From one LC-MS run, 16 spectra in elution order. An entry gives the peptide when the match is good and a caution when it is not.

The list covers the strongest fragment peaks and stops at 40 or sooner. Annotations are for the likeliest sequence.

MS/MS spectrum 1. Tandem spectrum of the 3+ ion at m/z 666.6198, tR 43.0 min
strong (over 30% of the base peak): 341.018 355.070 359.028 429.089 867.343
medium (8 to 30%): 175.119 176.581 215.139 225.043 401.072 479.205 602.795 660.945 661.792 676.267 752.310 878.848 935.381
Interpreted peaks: y1 175.119, y4 479.205, y6 752.310, y7 867.343, y11^2 661.792, y16^2 935.381, b6 676.267, precursor-17^3 660.945
Peptide: KNC[+57.0215]DGTPTEKDC[+57.0215]LC[+57.0215]SGR
Estimated confidence: fairly confident
Theoretical neutral mass: 1996.8401 Da | Precursor mass error: -1.3 ppm | Protein: Fructose-1,6-bisphosphatase isozyme 2 (TRIADDRAFT_37385, B3RSK4)

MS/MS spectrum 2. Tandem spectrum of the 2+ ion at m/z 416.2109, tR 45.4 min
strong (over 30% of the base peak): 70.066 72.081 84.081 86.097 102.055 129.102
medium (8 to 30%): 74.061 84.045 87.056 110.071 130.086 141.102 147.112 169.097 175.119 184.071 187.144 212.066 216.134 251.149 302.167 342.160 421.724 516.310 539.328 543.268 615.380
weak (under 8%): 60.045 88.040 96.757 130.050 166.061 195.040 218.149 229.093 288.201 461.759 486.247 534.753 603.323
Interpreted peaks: y1 175.119, y2 288.201, y5 603.323, y5^2 302.167, b2 229.093, y5-64 539.328, b2-17 212.066, a1 87.056, immonium P 70.066, immonium L/I 86.097
Peptide: NNPAM[+15.9949]LR
Estimated confidence: fairly confident
Theoretical neutral mass: 830.4069 Da | Precursor mass error: +0.5 ppm | Protein: STI1 domain-containing protein (TRIADDRAFT_37729, B3RY90)

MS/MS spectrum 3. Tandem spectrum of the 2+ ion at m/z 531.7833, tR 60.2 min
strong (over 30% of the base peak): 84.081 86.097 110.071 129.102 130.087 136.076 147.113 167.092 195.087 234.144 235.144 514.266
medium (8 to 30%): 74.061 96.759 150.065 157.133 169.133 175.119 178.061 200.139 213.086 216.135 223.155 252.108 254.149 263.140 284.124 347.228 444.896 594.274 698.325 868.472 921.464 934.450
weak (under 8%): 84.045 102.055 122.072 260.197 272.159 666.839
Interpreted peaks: y1 147.113, y2 234.144, y3 347.228, y8 868.472, b2 195.087, b3 252.108, y1-18 129.102, y1-17 130.087, y2-18 216.135, b7-18 698.325, a2 167.092, GTL-18 internal 254.149, GTL internal 272.159, immonium T 74.061, immonium K-17 84.081, immonium L/I 86.097, immonium H 110.071, immonium Y 136.076
Peptide: GHGTLYSLSK
Estimated confidence: confident
Theoretical neutral mass: 1061.5506 Da | Precursor mass error: +1.4 ppm | Protein: Regucalcin (TRIADDRAFT_54463, B3RS39)

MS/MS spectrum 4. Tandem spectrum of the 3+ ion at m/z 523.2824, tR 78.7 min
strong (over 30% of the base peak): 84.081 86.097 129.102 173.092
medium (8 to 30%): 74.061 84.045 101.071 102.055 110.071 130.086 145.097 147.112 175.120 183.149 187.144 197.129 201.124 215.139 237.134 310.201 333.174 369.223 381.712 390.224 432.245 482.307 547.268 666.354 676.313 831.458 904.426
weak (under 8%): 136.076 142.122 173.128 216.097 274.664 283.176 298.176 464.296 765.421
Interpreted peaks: y1 147.112, y1^2 74.061, y3 333.174, y4 432.245, y5 547.268, y6 676.313, y8 904.426, b4 464.296, b5^2 283.176, b7^2 390.224, y1-18 129.102, y1-17 130.086, b5-17^2 274.664, b7-17^2 381.712, immonium E-18 84.045, immonium K-17 84.081, immonium L/I 86.097, immonium E 102.055, immonium H 110.071
Peptide: KVVHTVDIEDVGEK
Estimated confidence: confident
Theoretical neutral mass: 1566.8253 Da | Precursor mass error: +0.0 ppm | Protein: CDGSH iron-sulfur domain-containing protein 2 homolog (TRIADDRAFT_21706, B3RML8)

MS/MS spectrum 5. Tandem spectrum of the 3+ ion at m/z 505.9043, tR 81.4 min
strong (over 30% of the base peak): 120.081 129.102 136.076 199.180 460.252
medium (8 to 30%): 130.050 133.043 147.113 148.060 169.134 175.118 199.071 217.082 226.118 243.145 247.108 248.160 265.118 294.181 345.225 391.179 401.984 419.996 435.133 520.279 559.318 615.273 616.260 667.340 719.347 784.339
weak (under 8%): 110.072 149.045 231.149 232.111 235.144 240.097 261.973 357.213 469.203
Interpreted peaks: y1 148.060, y3 391.179, b3 357.213, b4 520.279, b5 667.340, y1-18 130.050, y5-18 615.273, y5-17 616.260, immonium F 120.081, immonium Y 136.076
Peptide: KLDYFSEQNKDE
Estimated confidence: fairly confident
Theoretical neutral mass: 1514.6889 Da | Precursor mass error: +1.4 ppm | Protein: thioredoxin-dependent peroxiredoxin (TRIADDRAFT_37785, B3RX50)

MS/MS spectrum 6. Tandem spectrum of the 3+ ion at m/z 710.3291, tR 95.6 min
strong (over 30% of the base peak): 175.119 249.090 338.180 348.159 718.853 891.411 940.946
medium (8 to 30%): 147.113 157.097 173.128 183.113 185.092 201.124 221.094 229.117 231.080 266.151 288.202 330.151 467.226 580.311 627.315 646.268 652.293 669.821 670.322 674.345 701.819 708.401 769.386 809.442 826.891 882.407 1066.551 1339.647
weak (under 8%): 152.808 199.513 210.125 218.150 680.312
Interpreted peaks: y1 175.119, y2 338.180, y3 467.226, y4 580.311, y5 708.401, y6 809.442, y8 1066.551, y11 1339.647, y11^2 670.322, y12^2 718.853, y14^2 826.891, y15^2 891.411, y16^2 940.946, b2 249.090, b3 348.159, y15-18^2 882.407, b2-64 185.092, b2-18 231.080, b3-18 330.151, a2 221.094, TV-28 internal 173.128, TV-18 internal 183.113, TV internal 201.124, VE internal 229.117
Peptide: M[+15.9949]TVEDTPSGEEQTKIEYR
Estimated confidence: confident
Theoretical neutral mass: 2127.9630 Da | Precursor mass error: +1.1 ppm | Protein: rRNA 2'-O-methyltransferase fibrillarin (TRIADDRAFT_64190, B3S5V8)

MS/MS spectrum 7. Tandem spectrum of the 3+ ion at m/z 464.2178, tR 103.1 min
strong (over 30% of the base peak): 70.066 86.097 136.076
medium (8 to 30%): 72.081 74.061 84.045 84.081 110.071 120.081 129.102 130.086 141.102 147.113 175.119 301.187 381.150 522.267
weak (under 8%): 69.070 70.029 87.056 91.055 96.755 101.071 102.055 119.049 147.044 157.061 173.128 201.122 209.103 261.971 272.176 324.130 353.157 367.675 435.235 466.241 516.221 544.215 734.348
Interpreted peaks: y1 175.119, y3 435.235, y4 522.267, y6 734.348, y6^2 367.675, b5 544.215, a5 516.221, AH internal 209.103, DAH internal 324.130, GDAH internal 381.150, immonium P 70.066, immonium L/I 86.097, immonium H 110.071, immonium Y 136.076
Peptide: YGDAHIPDSPYR
Estimated confidence: fairly confident
Theoretical neutral mass: 1389.6313 Da | Precursor mass error: +0.2 ppm | Protein: Calponin-homology (CH) domain-containing protein (TRIADDRAFT_62084, B3SCS9)

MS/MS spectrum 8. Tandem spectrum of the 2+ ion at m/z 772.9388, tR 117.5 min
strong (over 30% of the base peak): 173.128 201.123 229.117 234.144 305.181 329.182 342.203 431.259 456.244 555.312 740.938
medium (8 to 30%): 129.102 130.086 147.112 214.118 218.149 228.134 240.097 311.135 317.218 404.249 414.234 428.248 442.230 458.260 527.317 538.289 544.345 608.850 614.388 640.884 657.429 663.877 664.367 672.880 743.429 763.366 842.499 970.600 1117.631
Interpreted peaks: y1 147.112, y2 234.144, y3 305.181, y4 404.249, y6 614.388, y7 743.429, y8 842.499, y9 970.600, y10 1117.631, y11^2 608.850, y12^2 672.880, b2 201.123, b3 329.182, b4 428.248, y1-18 129.102, y1-17 130.086, y12-64^2 640.884, y12-18^2 663.877, y12-17^2 664.367, a2 173.128, precursor-64^2 740.938, QV internal 228.134, VE internal 229.117
Peptide: SIQVM[+15.9949]KVEPIVASK
Estimated confidence: confident
Theoretical neutral mass: 1543.8644 Da | Precursor mass error: -0.9 ppm | Protein: 60S ribosomal protein L18a (TRIADDRAFT_63193, B3RIM5)

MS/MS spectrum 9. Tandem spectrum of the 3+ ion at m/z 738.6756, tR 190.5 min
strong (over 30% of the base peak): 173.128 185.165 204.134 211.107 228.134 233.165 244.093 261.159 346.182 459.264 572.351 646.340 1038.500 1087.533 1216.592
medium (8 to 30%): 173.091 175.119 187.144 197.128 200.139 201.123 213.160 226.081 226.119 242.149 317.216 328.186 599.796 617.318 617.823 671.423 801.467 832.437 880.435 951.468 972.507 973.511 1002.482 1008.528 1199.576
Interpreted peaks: y2 204.134, y3 317.216, y7 880.435, y8 951.468, y9 1038.500, b2 228.134, b2-17 211.107, a2 200.139
Peptide: VQSTNEEM[+15.9949]LQSAC[+57.0215]QQFLGK
Estimated confidence: fairly confident
Theoretical neutral mass: 2213.0093 Da | Precursor mass error: -1.9 ppm | Protein: Band 7 domain-containing protein (TRIADDRAFT_21614, B3RP39)
Another precursor seems to contribute: FLQDGDEVIINGR (2+), giving y1 175.119, b2 261.159, y3 346.182, y4 459.264, y5 572.351, y9 972.507, y10 1087.533

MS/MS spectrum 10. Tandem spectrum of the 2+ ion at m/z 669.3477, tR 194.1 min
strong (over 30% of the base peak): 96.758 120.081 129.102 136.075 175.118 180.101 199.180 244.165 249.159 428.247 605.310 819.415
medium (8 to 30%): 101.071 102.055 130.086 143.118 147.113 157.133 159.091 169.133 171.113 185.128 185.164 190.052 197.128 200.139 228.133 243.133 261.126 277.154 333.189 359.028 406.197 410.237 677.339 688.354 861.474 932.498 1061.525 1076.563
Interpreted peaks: y1 175.118, y7 677.339, y9 819.415, y10 932.498, b2 277.154, b3 406.197, a2 249.159, VAG internal 228.133, immonium E 102.055, immonium Y 136.075
Peptide: YIELAAGSVAGMR
Estimated confidence: fairly confident
Theoretical neutral mass: 1336.6809 Da | Precursor mass error: -0.1 ppm

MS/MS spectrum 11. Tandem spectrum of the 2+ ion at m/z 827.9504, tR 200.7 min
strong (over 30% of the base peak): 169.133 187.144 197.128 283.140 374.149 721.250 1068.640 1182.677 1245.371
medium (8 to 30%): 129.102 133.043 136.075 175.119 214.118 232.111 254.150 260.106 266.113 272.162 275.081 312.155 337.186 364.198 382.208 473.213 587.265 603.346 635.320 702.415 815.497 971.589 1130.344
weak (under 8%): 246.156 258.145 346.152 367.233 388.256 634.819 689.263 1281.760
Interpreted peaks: y3 388.256, y5 603.346, y6 702.415, y7 815.497, y9 971.589, y10 1068.640, y11 1182.677, y12 1281.760, b2 214.118, b3 374.149, b4 473.213, b5 587.265, y1-18 129.102, y2-17 258.145, a3 346.152, PGV internal 254.150, PGVI internal 367.233, immonium C(cam) 133.043
Peptide: VNC[+57.0215]VNPGVIVTNLQK
Estimated confidence: confident
Theoretical neutral mass: 1653.8872 Da | Precursor mass error: -0.6 ppm | Protein: Ketoreductase domain-containing protein (TRIADDRAFT_50287, B3RXK8)

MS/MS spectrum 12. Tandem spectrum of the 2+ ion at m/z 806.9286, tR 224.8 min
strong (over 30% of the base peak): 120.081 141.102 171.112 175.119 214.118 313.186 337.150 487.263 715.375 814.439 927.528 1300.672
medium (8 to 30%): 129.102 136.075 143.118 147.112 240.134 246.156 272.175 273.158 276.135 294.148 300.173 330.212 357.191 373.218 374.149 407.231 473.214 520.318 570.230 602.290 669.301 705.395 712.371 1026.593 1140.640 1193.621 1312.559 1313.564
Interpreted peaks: y1 175.119, y3 373.218, y4 487.263, y5 602.290, y6 715.375, y7 814.439, y8 927.528, y9 1026.593, y10 1140.640, y11 1300.672, b2 214.118, b3 313.186, b4 473.214, b5-17 570.230, b6-17 669.301, NVC[+57.0215] internal 374.149
Peptide: VNVC[+57.0215]NVLVLDNPTR
Estimated confidence: confident
Theoretical neutral mass: 1611.8403 Da | Precursor mass error: +1.5 ppm | Protein: Uncharacterized protein (TRIADDRAFT_29129, B3S4Y0)

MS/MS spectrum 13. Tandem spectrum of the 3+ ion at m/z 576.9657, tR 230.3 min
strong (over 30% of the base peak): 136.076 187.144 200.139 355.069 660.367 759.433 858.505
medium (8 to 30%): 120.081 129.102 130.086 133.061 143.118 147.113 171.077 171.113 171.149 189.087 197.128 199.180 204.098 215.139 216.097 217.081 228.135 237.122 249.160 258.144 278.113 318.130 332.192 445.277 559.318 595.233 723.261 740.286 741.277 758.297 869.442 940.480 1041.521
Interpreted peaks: y1 147.113, y3 332.192, y4 445.277, y5 559.318, y6 660.367, y7 759.433, y8 858.505, b2 217.081, b3 318.130, b5 595.233, b6 758.297, y1-18 129.102, y1-17 130.086, y2-17 258.144, b6-18 740.286, b6-17 741.277, a2 189.087, LG-28 internal 143.118, LG internal 171.113, NL-28 internal 200.139, TN internal 216.097, NL internal 228.135, YN internal 278.113, immonium Y 136.076
Peptide: TDTYNYLVVTNLGQK
Estimated confidence: confident
Theoretical neutral mass: 1727.8730 Da | Precursor mass error: +1.3 ppm | Protein: Glycosyl hydrolase family 13 catalytic domain-containing protein (TRIADDRAFT_52838, B3RKN9)

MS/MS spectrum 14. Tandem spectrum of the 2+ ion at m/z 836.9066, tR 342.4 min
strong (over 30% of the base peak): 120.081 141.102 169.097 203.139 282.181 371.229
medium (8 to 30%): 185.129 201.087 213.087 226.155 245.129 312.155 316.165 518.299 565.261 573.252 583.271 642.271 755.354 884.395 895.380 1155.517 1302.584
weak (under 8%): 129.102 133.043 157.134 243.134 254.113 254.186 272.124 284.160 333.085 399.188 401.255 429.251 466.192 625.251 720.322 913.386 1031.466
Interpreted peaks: y2 203.139, y4 371.229, y5 518.299, b2 201.087, b3 272.124, b6 583.271, b9 913.386, b11 1155.517, b12 1302.584, y2-18 185.129, b3-18 254.113, b5-18 466.192, b6-18 565.261, b9-18 895.380, AP-28 internal 141.102, AP internal 169.097, PD internal 213.087, EL internal 243.134, FP internal 245.129, PAL internal 282.181, PDV internal 312.155, FPA internal 316.165, PDVS internal 399.188, FPAL internal 429.251, PDVSNE internal 642.271, immonium F 120.081
Peptide: EAAPDVSNELEFPALA
Estimated confidence: fairly confident
Theoretical neutral mass: 1671.7992 Da | Precursor mass error: -0.3 ppm | Protein: Hyaluronan/mRNA-binding protein domain-containing protein (TRIADDRAFT_59408, B3S4Z8)

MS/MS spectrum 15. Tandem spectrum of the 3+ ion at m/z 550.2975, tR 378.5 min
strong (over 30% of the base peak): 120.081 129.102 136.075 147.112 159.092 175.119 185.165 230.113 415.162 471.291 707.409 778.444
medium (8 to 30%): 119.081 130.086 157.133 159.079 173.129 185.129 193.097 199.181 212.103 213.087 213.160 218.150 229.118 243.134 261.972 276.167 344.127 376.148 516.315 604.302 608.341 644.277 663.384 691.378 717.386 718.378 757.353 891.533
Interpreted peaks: y1 147.112, y5 608.341, y6 707.409, y7 778.444, y8 891.533, b2 230.113, b6 644.277, b7 757.353, y1-18 129.102, y1-17 130.086, b2-18 212.103, b2-17 213.087, AI-28 internal 157.133, AI internal 185.129, PDM internal 344.127, PDMA internal 415.162, immonium F 120.081
Peptide: TQPDMAILAVNTFVK at M+1
Estimated confidence: fairly confident
Theoretical neutral mass: 1646.8702 Da

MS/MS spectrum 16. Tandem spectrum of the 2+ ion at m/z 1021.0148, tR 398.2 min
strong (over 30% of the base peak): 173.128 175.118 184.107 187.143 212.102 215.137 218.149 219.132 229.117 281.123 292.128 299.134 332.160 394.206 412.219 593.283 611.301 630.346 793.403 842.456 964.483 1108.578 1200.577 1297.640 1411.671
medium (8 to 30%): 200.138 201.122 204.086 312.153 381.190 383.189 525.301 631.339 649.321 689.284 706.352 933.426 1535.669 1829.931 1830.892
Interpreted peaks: y2 219.132, y6 630.346, y10 1108.578, y16 1829.931, b2 212.102, b12 1411.671, b12^2 706.352, y2-18 201.122, b3-17 292.128, b6-17 689.284, a2 184.107, PNS-18 internal 281.123, PNS internal 299.134, PYA internal 332.160, IPNS internal 412.219
Peptide: NPPYAYLNPMHIPNSISI
Estimated confidence: tentative

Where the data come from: This one is from Trichoplax sp. H2. Sample details: material: whole animals. The peptides come from proteins digested with trypsin. The fragmentation method was HCD, and the measurements were made on Q Exactive.